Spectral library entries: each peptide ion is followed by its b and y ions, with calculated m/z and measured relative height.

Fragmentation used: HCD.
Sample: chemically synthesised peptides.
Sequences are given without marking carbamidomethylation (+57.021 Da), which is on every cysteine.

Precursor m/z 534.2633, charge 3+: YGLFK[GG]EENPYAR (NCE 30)
175.119: 10 y1
221.092: 24 b2
246.156: 10 y2
253.640: 37 y4(2+)
310.661: 3 y5(2+)
334.176: 17 b3
409.219: 17 y3
481.245: 4 b4
491.237: 2 b7(2+)
506.272: 100 y4
560.773: 16 y8(2+)
620.315: 29 y5
634.307: 21 y9(2+)
690.849: 5 y10(2+)
719.360: 6 y11(2+)
723.382: 4 b5
749.358: 16 y6
852.425: 4 b6
878.400: 22 y7
981.468: 6 b7
1095.510: 2 b8
1120.538: 5 y8

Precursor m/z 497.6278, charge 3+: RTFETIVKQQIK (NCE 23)
147.113: 40 y1
260.197: 8 y2
318.161: 5 b5(2+)
322.708: 20 y5(2+)
372.242: 58 y6(2+)
374.703: 10 b6(2+)
424.237: 7 b7(2+)
428.784: 10 y7(2+)
479.308: 70 y8(2+)
516.314: 47 y4
534.267: 72 b4
552.314: 14 b9(2+)
616.343: 42 b10(2+)
635.315: 100 b5
644.409: 84 y5
667.888: 5 y11(2+)
672.885: 45 b11(2+)
743.477: 99 y6
748.399: 96 b6
847.467: 77 b7
856.561: 9 y7

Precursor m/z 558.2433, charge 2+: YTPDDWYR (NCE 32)
175.119: 7 y1
265.118: 21 b2
338.182: 4 y2
426.188: 96 y6(2+)
476.712: 5 y7(2+)
524.262: 22 y3
639.289: 31 y4
754.315: 36 y5
851.368: 100 y6
952.416: 3 y7

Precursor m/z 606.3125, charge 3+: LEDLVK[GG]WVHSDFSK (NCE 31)
147.113: 11 y1
234.145: 15 y2
243.134: 51 b2
358.161: 46 b3
360.669: 5 y6(2+)
381.213: 18 y3
410.203: 2 y7(2+)
471.245: 6 b4
496.240: 7 y4
503.243: 5 y8(2+)
570.313: 8 b5
583.272: 24 y5
624.312: 63 y9(2+)
673.846: 57 y10(2+)
720.331: 40 y6
730.388: 28 y11(2+)
787.902: 100 y12(2+)
812.451: 1 b6
819.400: 22 y7
852.423: 41 y13(2+)
1005.479: 36 y8
1247.617: 14 y9
1346.685: 2 y10

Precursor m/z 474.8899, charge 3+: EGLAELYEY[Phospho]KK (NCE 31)
147.113: 13 y1
187.071: 6 b2
259.622: 2 y3(2+)
275.208: 7 y2
324.144: 1 y4(2+)
371.193: 2 b4
405.675: 52 y5(2+)
462.217: 71 y6(2+)
500.235: 6 b5
518.237: 88 y3
526.739: 28 y7(2+)
562.257: 91 y8(2+)
618.799: 5 y9(2+)
647.280: 66 y4
810.343: 100 y5
905.425: 2 b8
923.427: 37 y6
1052.470: 4 y7
1123.507: 2 y8

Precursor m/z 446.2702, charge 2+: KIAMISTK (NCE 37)
147.113: 51 y1
242.186: 7 b2
248.160: 49 y2
313.223: 2 b3
335.193: 100 y3
444.264: 5 b4
448.277: 41 y4
557.348: 2 b5
579.317: 22 y5
650.354: 90 y6
745.428: 5 b7
763.438: 37 y7

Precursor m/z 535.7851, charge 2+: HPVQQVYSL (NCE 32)
110.071: 9 H immonium
132.102: 41 y1
219.134: 95 y2
231.627: 5 b4(2+)
235.119: 25 b2
295.656: 23 b5(2+)
334.187: 10 b3
345.190: 10 b6(2+)
382.197: 9 y3
462.246: 24 b4
470.238: 11 b8(2+)
590.305: 86 b5
689.373: 100 b6
852.436: 33 b7
939.468: 7 b8

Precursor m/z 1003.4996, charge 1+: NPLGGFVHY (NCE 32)
212.103: 11 b2
319.140: 100 y2
325.187: 24 b3
382.208: 6 b4
418.208: 20 y3
439.230: 15 b5
565.277: 7 y4
586.298: 36 b6
622.298: 11 y5
679.320: 31 y6
685.367: 25 b7
792.404: 8 y7
822.426: 18 b8
889.457: 21 y8

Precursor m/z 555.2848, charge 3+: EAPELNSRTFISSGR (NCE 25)
201.087: 6 b2
406.204: 13 y4
505.773: 16 y9(2+)
519.289: 10 y5
562.794: 42 y10(2+)
619.336: 45 y11(2+)
683.857: 32 y12(2+)
732.384: 100 y13(2+)

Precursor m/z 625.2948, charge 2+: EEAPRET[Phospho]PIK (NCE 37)
147.113: 100 y1
259.092: 44 b2
260.197: 10 y2
357.250: 53 y3
496.252: 8 y8(2+)
583.283: 12 b5
712.326: 18 b6

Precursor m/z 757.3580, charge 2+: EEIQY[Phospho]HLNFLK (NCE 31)
147.113: 77 y1
259.092: 100 b2
260.197: 48 y2
372.177: 10 b3
407.265: 26 y3
500.235: 3 b4
507.744: 14 y7(2+)
521.308: 43 y4
554.229: 3 b8(2+)
571.773: 35 y8(2+)
627.763: 4 b9(2+)
628.315: 100 y9(2+)
634.392: 35 y5
692.837: 11 y10(2+)
771.451: 60 y6
880.324: 13 b6
993.408: 18 b7
1014.481: 84 y7
1107.451: 18 b8
1142.539: 37 y8
1254.519: 33 b9
1255.624: 28 y9
1367.603: 11 b10

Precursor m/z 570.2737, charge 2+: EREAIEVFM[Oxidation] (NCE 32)
166.053: 100 y1
286.151: 2 b2
313.122: 61 y2
364.682: 1 b6(2+)
412.190: 3 y3
415.194: 2 b3
486.231: 5 b4
599.315: 15 b5
728.357: 90 b6
827.426: 65 b7
974.494: 35 b8

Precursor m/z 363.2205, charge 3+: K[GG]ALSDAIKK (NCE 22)
147.113: 20 y1
194.650: 4 y3(2+)
214.137: 2 b3(2+)
230.168: 58 y4(2+)
257.653: 4 b4(2+)
275.208: 28 y2
287.682: 15 y5(2+)
314.182: 73 b2
331.198: 58 y6(2+)
387.740: 52 y7(2+)
388.292: 30 y3
423.258: 30 y8(2+)
427.266: 43 b3
459.329: 36 y4
514.298: 5 b4
574.356: 41 y5
629.325: 20 b5
661.388: 100 y6
700.362: 8 b6
774.472: 16 y7
813.446: 4 b7
845.509: 12 y8

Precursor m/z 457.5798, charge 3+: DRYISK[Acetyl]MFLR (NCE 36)
175.119: 44 y1
218.139: 1 y3(2+)
272.135: 28 b2
288.203: 25 y2
368.712: 2 y5(2+)
435.199: 28 b3
435.271: 82 y3
548.283: 25 b4
566.312: 100 y4
635.315: 22 b5
736.417: 14 y5
805.420: 22 b6
823.449: 13 y6
936.461: 3 b7